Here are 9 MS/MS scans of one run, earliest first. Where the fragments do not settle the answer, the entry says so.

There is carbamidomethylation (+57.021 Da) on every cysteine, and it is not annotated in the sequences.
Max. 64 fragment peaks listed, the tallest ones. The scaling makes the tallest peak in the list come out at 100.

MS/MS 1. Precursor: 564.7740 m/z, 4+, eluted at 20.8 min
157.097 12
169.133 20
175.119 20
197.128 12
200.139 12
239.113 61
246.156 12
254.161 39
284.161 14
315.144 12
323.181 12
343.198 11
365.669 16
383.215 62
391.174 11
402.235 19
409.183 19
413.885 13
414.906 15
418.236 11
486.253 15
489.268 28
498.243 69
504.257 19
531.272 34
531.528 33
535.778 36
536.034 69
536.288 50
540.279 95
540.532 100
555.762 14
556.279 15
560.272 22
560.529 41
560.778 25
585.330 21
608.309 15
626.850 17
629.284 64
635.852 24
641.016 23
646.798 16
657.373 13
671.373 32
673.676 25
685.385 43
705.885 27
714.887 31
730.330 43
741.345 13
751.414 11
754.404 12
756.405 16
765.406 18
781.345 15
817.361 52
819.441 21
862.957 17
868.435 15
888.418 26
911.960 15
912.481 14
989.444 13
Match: RPS[Phospho]QRSKYLATASTMDHAR, 70%; else RPSQRS[Phospho]KYLATASTMDHAR, 30%
The peaks do not settle the modification site.
Peaks accounted for, assuming the first: {"y1": 175.119, "y2": 246.156, "y3": 383.215, "y4": 498.243, "y5": 629.284, "y5++": 315.144, "y6": 730.330, "y6++": 365.669, "y7": 817.361, "y7++": 409.183, "y9": 989.444, "b2": 254.161, "b3-H3PO4": 323.181, "b10-H3PO4++": 585.330, "b11-H3PO4++": 635.852, "b12-H3PO4++": 671.373, "b13-H3PO4++": 714.887, "b14-H3PO4++": 765.406, "p-H3PO4++++": 540.279, "p-H2O++++": 560.272, "p-H3PO4++++ isotope": 540.532}

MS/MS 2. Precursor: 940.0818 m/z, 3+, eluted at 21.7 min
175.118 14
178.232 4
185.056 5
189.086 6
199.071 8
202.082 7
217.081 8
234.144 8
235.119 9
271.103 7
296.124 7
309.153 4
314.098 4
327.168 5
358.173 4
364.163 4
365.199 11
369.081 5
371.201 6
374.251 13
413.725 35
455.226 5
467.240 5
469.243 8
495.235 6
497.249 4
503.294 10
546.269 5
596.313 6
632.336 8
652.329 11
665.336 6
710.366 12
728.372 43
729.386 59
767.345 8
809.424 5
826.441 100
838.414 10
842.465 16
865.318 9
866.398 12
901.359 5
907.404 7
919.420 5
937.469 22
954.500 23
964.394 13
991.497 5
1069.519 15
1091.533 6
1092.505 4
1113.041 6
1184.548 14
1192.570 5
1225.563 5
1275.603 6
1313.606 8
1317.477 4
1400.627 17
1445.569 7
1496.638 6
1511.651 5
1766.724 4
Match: SNS[Phospho]PENRVPTQQSEDDQPPEEAKR, 99%
Peaks accounted for: {"y1": 175.118, "y3": 374.251, "y4": 503.294, "y5": 632.336, "y6": 729.386, "y6++": 365.199, "y7": 826.441, "y7++": 413.725, "y8": 954.500, "y9": 1069.519, "y10": 1184.548, "y11": 1313.606, "y12": 1400.627, "y21++": 1225.563, "b2": 202.082, "b3": 369.081, "b7": 865.318, "b8": 964.394, "y7-NH3": 809.424, "y8-NH3": 937.469, "y8-NH3++": 469.243, "y13-NH3": 1511.651, "y16-NH3++": 919.420, "b2-NH3": 185.056, "b3-H3PO4": 271.103, "b7-H3PO4": 767.345, "b8-H3PO4": 866.398, "b11-H3PO4": 1192.570, "internal SE-CO": 189.086, "internal SE-H2O": 199.071, "internal SE": 217.081, "internal PTQ-H2O": 309.153, "internal PTQ": 327.168, "internal TQQ": 358.173, "internal PTQQ": 455.226, "internal PENR": 497.249, "internal PENRV": 596.313, "internal PPEEAK": 652.329}

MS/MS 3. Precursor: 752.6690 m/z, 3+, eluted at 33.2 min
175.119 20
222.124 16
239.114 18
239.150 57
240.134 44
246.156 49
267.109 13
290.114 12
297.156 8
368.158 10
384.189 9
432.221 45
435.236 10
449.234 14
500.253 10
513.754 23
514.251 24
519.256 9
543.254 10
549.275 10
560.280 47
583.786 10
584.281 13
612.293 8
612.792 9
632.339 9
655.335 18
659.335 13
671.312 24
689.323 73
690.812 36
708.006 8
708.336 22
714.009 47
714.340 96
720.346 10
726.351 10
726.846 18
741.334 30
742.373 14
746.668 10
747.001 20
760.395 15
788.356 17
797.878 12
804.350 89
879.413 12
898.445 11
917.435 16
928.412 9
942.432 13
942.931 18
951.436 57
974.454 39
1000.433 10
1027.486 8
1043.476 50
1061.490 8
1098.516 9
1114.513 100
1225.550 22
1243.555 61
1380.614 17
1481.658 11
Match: QKGSYLTHEAS[Phospho]GLDEQGEAR, 98%
Peaks accounted for: {"y1": 175.119, "y2": 246.156, "y4": 432.221, "y5": 560.280, "y6": 689.323, "y7": 804.350, "y8": 917.435, "y9": 974.454, "y18++": 1000.433, "y5-NH3": 543.254, "y6-H2O": 671.312, "y10-H3PO4": 1043.476, "y11-H3PO4": 1114.513, "y12-H3PO4": 1243.555, "y13-H3PO4": 1380.614, "y13-H3PO4++": 690.812, "y14-H3PO4": 1481.658, "y14-H3PO4++": 741.334, "y15-H3PO4++": 797.878, "y16-H3PO4++": 879.413, "y18-H3PO4++": 951.436, "b2-H2O": 239.150, "b2-NH3": 240.134, "b3-NH3": 297.156, "b4-NH3": 384.189, "b7-H2O": 760.395, "b8-NH3": 898.445, "b8-H2O++": 449.234, "b9-NH3": 1027.486, "b9-H2O++": 513.754, "b9-NH3++": 514.251, "b10-NH3": 1098.516, "b10-H2O++": 549.275, "p-H2O+++": 746.668, "p-NH3+++": 747.001, "internal TH": 239.114, "internal HE": 267.109, "internal THE": 368.158}

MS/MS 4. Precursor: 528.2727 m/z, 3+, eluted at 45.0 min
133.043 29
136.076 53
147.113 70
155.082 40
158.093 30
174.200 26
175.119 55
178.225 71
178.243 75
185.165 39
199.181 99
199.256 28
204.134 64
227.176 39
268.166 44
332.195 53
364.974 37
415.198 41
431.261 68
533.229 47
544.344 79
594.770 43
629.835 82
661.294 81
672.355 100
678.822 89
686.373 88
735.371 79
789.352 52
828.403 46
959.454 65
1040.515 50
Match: ILDRCS[Phospho]TILVQGK, 70%; else ILDRCST[Phospho]ILVQGK, 25%
The peaks do not settle the modification site.
Peaks accounted for, assuming the first: {"y1": 147.113, "y2": 204.134, "y3": 332.195, "y4": 431.261, "y5": 544.344, "y11++": 678.822, "y12++": 735.371, "b2": 227.176, "y11-H3PO4++": 629.835, "y12-H3PO4++": 686.373, "b7-H3PO4": 828.403, "a2": 199.181, "imm C(cam)": 133.043}

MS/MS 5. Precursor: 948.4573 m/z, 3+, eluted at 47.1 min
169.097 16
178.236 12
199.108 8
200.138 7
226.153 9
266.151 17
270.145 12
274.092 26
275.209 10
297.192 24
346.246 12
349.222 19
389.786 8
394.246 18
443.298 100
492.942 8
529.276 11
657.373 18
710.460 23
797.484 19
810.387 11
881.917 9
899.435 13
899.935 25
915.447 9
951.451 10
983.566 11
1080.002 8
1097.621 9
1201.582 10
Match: KPPAPPS[Phospho]PVQSQS[Phospho]PSTNWSPAVPAKK, 50%; else KPPAPPS[Phospho]PVQS[Phospho]QSPSTNWSPAVPAKK, 10%; else KPPAPPS[Phospho]PVQSQSPS[Phospho]TNWSPAVPAKK, 10%
The peaks do not settle the modification site.
Peaks accounted for, assuming the first: {"y2": 275.209, "y3": 346.246, "y4": 443.298, "y7": 710.460, "y8": 797.484, "y9": 983.566, "y10": 1097.621, "b2": 226.153, "b4": 394.246, "b9": 951.451, "b7-H3PO4": 657.373, "b17-H3PO4++": 881.917, "internal PA": 169.097, "internal AK": 200.138, "internal PPA": 266.151, "internal PAK": 297.192}

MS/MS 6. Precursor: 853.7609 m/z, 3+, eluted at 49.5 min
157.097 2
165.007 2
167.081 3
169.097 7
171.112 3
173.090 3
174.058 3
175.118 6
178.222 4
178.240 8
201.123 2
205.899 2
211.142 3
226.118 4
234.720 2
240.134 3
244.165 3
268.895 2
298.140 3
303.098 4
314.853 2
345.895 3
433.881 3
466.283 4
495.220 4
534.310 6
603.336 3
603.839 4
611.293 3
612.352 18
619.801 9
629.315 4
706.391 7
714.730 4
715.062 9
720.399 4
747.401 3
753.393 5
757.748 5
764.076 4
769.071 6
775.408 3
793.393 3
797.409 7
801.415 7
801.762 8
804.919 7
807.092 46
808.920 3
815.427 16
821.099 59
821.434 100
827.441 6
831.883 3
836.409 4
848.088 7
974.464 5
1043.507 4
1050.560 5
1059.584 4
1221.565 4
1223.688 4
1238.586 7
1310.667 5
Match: [Acetyl]-MEPALGSERRS[Phospho]PPGPGVPRPPPR, 55%
Peaks accounted for: {"y1": 175.118, "y4": 466.283, "y12": 1223.688, "y12++": 612.352, "b1": 174.058, "b2": 303.098, "y12-NH3++": 603.839, "b11-H3PO4": 1238.586, "b11-H3PO4++": 619.801, "p-H3PO4+++": 821.099, "p-NH3+++": 848.088, "internal EPA": 298.140, "p-H3PO4+++ isotope": 821.434}

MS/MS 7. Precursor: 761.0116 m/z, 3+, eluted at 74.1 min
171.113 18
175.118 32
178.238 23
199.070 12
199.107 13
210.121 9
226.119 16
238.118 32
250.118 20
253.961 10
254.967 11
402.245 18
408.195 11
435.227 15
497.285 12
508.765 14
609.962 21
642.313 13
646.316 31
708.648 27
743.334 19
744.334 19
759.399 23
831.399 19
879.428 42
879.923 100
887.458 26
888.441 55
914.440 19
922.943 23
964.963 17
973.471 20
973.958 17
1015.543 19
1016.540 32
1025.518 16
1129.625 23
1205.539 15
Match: S[Phospho]APTSPCDQELKELENNIR, 85%
Peaks accounted for: {"y1": 175.118, "y3": 402.245, "y7": 887.458, "y8": 1015.543, "y14++": 879.428, "y15++": 922.943, "y16++": 973.471, "y7-H2O++": 435.227, "b3-H3PO4": 238.118}

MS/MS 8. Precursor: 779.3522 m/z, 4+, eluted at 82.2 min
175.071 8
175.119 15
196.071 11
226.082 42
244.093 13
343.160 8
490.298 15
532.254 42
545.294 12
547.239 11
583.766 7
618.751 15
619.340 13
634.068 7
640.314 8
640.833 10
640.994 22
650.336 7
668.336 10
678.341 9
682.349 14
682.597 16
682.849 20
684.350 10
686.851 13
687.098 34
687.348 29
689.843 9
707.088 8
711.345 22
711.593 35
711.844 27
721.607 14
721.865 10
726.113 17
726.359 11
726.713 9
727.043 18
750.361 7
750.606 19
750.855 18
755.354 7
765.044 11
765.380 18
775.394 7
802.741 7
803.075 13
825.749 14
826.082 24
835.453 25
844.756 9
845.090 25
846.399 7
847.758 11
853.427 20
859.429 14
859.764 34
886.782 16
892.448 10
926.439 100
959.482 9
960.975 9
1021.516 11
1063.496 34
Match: SSS[Phospho]VTS[Phospho]IDKESRETISALHFCETLTR, 25%; else SSS[Phospho]VT[Phospho]SIDKESRETISALHFCETLTR, 10%; else SSS[Phospho]VTSIDKESRETIS[Phospho]ALHFCETLTR, 10%; else SSSVTSIDKES[Phospho]RETIS[Phospho]ALHFCETLTR, 5%
The peaks do not settle the modification site.
Peaks accounted for, assuming the first: {"y1": 175.119, "y4": 490.298, "y5": 619.340, "y7": 926.439, "y8": 1063.496, "y8++": 532.254, "y16++": 960.975, "y16+++": 640.994, "y19+++": 765.044, "y20+++": 802.741, "b2": 175.071, "b3-H3PO4": 244.093, "b4-H3PO4": 343.160, "y19+++ isotope": 765.380, "y20+++ isotope": 803.075}

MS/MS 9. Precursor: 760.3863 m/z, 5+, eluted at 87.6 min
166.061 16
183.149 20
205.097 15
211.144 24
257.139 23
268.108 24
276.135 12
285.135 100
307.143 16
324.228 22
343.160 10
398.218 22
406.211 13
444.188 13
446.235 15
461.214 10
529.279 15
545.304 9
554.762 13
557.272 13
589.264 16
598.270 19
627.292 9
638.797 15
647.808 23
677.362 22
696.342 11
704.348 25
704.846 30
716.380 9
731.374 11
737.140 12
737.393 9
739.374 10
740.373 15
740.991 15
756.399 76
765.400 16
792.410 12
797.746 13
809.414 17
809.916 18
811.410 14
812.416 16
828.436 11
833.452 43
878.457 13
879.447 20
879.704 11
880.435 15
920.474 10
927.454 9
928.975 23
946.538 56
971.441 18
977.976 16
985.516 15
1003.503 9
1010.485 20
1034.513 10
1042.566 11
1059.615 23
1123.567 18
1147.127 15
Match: FHLNDLACHSVLPLLLTTSHHNALRT[Phospho]PNVGNQK, 75%; else FHLNDLACHSVLPLLLTTS[Phospho]HHNALRTPNVGNQK, 15%; else FHLNDLACHSVLPLLLTT[Phospho]SHHNALRTPNVGNQK, 5%
The peaks do not settle the modification site.
Peaks accounted for, assuming the first: {"y4": 446.235, "y5": 545.304, "y7": 756.399, "y12++": 696.342, "y16++": 927.454, "y17++": 977.976, "y18++": 1034.513, "y20+++": 765.400, "y21+++": 797.746, "b2": 285.135, "b3": 398.218, "b5": 627.292, "b6": 740.373, "b7": 811.410, "b7++": 406.211, "b8": 971.441, "b9++": 554.762, "b10++": 598.270, "b11++": 647.808, "b12++": 704.348, "b14++": 809.414, "y7-NH3": 739.374, "y16-H3PO4++": 878.457, "y17-H3PO4++": 928.975, "y18-H3PO4++": 985.516, "y21-H3PO4++": 1147.127, "b10-H2O++": 589.264, "b11-H2O++": 638.797, "a2": 257.139, "internal LP-CO": 183.149, "internal LP": 211.144, "internal LPL": 324.228, "internal LND": 343.160, "b12++ isotope": 704.846, "b14++ isotope": 809.916}
Likely co-fragmented peptide: FGANAILGVSLAVCK [z=2] - b2 205.097, b3 276.135, y2 307.143, b5 461.214, y6 677.362, y8 833.452, y9 946.538

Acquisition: The sample originates from Mus musculus. The sample: strain: C57; material: sensorimotor cortex homogenate; treatment: alpha-synuclein preformed fibrils; time: 3 months post-injection; extract: phosphopeptide enrichment (PolyMAC). Enzymatic digestion was performed using trypsin. Peptides were fragmented with HCD and the spectra were recorded on Orbitrap Fusion Lumos.